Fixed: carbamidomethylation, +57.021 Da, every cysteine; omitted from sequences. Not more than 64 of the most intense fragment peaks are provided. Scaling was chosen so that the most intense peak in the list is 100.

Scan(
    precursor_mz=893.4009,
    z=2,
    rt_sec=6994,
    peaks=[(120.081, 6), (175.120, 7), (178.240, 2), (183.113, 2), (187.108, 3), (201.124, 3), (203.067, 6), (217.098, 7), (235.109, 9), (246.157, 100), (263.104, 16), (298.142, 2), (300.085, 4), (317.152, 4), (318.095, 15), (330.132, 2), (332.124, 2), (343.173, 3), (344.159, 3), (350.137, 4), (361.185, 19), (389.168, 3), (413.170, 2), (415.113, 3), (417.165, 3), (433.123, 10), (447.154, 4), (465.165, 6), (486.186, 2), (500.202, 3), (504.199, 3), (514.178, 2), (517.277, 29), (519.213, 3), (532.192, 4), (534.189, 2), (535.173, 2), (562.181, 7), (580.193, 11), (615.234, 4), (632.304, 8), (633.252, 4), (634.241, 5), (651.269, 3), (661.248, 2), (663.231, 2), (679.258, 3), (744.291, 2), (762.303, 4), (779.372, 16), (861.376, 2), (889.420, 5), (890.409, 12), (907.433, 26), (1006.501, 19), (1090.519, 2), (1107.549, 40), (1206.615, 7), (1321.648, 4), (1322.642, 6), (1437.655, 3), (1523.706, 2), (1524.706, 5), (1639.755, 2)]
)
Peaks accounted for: 175.120 y1 +R, 246.157 y2 +A, 361.185 y3 +N(deam), 517.277 y5 +GV, 632.304 y6 +D, 779.372 y7 +F, 907.433 y8 +Q, 1006.501 y9 +V, 1107.549 y10 +T, 1206.615 y11 +V, 1321.648 y12 +D, 1523.706 y14 +SD, 263.104 b2 +FD, 350.137 b3 +S, 465.165 b4 +D, 580.193 b5 +D, 679.258 b6 +V, 343.173 y3-H2O, 344.159 y3-NH3, 889.420 y8-H2O, 890.409 y8-NH3, 1090.519 y10-NH3, 332.124 b3-H2O, 447.154 b4-H2O, 562.181 b5-H2O, 661.248 b6-H2O, 762.303 b7-H2O, 235.109 a2, 651.269 a6, 183.113 VT-H2O internal, 201.124 VT internal, 203.067 DS internal, 300.085 DSD-H2O internal, 318.095 DSD internal, 330.132 DDV internal, 417.165 SDDV internal, 433.123 DSDD internal, 120.081 F immonium, 1322.642 y12 isotope
First choice: FDSDDVTVQFDGVN(deam)AR, probability 99%
Modifications: deamidation on N14; Calculated mass: 1784.7853 Da; Error: +1.1 ppm; Bond coverage: 13 of 15; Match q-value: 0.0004; Source protein: Vitellogenin-6 (vit-6, P18948); Location: 1449-1464; Taxon: Caenorhabditis elegans

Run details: Material from Caenorhabditis elegans was analysed. Sample conditions: material: whole body; genotype: wild type; treatment: Pseudomonas lurida MYb11; time: 12 h post L4 (young adult); medium: peptone-free medium plates. Proteolytic enzyme: trypsin. Setup: Orbitrap Fusion Lumos, HCD.